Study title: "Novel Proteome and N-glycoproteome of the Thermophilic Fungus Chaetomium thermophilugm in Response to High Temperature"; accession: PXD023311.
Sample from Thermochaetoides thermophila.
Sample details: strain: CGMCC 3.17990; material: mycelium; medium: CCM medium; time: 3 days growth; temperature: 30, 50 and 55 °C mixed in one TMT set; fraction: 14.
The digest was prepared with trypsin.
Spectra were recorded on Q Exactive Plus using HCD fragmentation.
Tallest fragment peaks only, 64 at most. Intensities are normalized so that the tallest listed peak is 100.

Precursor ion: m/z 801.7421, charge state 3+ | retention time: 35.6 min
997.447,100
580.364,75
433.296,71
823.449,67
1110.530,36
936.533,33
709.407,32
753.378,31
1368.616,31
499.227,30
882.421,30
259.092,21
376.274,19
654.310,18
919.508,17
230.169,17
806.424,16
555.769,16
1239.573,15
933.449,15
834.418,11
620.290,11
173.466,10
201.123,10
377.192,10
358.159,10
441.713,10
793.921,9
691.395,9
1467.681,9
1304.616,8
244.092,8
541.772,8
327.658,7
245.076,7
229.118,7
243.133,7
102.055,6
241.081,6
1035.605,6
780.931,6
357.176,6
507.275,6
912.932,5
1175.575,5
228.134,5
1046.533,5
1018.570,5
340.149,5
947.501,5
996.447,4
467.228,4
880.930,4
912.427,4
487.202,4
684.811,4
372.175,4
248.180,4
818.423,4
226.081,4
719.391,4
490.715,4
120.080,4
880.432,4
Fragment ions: y(1) +K(+229.16) at 376.274, y(2) +G at 433.296, y(3) +F at 580.364, y(4) +E at 709.407, y(5) +N at 823.449, y(6) +L at 936.533, y(7) +V at 1035.605, b(2) +(+229.16)-YN at 507.275, b(3) +M(+15.99) at 654.310, b(4) +V at 753.378, b(5) +E at 882.421, b(6) +D at 997.447, b(7) +I at 1110.530, b(8) +E at 1239.573, b(9) +E at 1368.616, b(10) +V at 1467.681, y(4)-H2O at 691.395, y(5)-NH3 at 806.424, y(6)-NH3 at 919.508, y(7)-NH3 at 1018.570, b(5)-CH4SO at 818.423, b(6)-CH4SO at 933.449, b(7)-CH4SO at 1046.533, b(8)-CH4SO at 1175.575, b(9)-CH4SO at 1304.616, VE-CO internal at 201.123, NE-H2O internal at 226.081, LN internal at 228.134, VE internal at 229.118, EE-H2O internal at 241.081, IE internal at 243.133, NE internal at 244.092, ED internal at 245.076, EE internal at 259.092, EDI-H2O internal at 340.149, LNE internal at 357.176, EDI internal at 358.159, IEE internal at 372.175, EDIE internal at 487.202, immonium E at 102.055, immonium F at 120.080, whole tag at 230.169
Best candidate: (+229.16)-YNM(+15.99)VEDIEEVLNEFGK(+229.16)
Assignment confidence: 99%
PTMs: a TMT 6/10/11-plex tag on the N-terminus, oxidation on M3 and a TMT 6/10/11-plex tag on K16
Calculated monoisotopic mass: 2402.2081 Da
Mass error: -1.5 ppm
Intensity explained: 82%
Bonds covered: 14 of 15
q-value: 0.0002
Organism: Chaetomium thermophilum
Order not fixed by the main ion series: Y1-N2